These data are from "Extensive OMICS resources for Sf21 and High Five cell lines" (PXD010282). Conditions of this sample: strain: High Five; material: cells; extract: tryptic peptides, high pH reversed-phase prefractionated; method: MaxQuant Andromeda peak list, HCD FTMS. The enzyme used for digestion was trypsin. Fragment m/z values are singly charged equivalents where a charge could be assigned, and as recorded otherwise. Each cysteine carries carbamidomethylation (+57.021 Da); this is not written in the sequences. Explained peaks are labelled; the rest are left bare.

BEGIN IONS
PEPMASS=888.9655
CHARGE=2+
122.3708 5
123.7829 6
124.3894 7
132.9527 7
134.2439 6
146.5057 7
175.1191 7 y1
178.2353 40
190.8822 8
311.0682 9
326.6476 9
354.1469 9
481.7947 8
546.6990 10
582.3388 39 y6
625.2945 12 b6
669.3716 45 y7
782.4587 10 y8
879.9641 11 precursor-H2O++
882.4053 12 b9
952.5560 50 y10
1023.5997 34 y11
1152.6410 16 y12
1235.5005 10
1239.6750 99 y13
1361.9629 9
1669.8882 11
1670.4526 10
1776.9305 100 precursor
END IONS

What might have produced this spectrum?
* ASLEHSEAGLISPPAAAR | secure

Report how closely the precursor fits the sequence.
The calculated value is m/z 888.9656, and the resulting error is -0.1 ppm.

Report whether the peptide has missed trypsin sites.
Zero missed sites.

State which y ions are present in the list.
y1, y6, y7, y8, y10, y11, y12 and y13.